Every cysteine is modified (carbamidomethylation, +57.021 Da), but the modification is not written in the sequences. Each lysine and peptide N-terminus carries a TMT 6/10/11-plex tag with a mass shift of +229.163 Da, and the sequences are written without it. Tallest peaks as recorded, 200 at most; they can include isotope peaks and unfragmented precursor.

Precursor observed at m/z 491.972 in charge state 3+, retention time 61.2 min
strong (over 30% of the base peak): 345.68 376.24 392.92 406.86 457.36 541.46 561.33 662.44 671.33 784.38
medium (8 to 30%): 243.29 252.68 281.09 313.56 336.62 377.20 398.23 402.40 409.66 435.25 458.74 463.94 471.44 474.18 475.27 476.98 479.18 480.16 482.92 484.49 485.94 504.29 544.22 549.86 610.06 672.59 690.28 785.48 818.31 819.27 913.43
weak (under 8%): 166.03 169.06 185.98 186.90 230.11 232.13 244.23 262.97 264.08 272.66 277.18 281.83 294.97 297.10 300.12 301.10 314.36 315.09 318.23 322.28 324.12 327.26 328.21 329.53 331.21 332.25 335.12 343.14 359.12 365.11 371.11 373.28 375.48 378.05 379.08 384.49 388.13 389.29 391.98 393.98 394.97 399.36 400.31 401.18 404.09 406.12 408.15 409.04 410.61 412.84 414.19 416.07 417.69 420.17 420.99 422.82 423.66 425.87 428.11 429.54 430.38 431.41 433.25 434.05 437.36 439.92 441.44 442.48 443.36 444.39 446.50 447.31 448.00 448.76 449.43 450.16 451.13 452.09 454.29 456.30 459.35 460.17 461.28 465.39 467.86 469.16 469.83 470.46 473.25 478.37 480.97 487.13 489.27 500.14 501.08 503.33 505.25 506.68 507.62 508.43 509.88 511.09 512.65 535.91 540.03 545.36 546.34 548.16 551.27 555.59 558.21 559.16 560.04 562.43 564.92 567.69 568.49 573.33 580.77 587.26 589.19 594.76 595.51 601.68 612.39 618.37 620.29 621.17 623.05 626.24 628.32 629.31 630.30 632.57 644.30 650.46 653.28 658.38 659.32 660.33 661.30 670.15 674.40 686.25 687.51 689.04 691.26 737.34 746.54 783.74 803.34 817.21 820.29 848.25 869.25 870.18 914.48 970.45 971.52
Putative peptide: IQSLLEGQK
Conf.: probable, 90%
PTMs: only the fixed ones | Molecular formula: C60[13C]8H118N14[15N]2O19 | Theoretical neutral mass: 1472.8968 Da | Observed mass: 1472.894 Da | Order taken from the database: I1-S3
Fragment assignments:
ion	m/z
y2^2	252.68
y3^2	281.09
b4^2 or y4-H2O^2	336.62
y4^2	345.68
y1	376.24
y1 M+1	377.20
b5^2	392.92
y5^2	402.40
b6^2	457.36
y6^2	458.74
y2	504.29
y2 M+1	505.25
y3-NH3	544.22
y3-NH3 M+1	545.36
b8^2	549.86
b3	558.21
y3	561.33
y3 M+1	562.43
b4	671.33
y4	690.28
y4 M+1	691.26
b5	784.38
b5 M+1	785.48
b6	913.43
b6 M+1	914.48
b7	970.45
b7 M+1	971.52

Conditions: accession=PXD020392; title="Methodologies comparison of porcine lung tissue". The biological source of the sample is Sus scrofa domesticus. Conditions of this sample: material: lung tissue; tmt mix: control and hydrogen sulfide inhalation lung samples; fraction: fraction 4. Enzyme: trypsin. Fragmentation: CID; instrument: Orbitrap Fusion Lumos. MS2 resolution: low (0.5 m/z tolerance).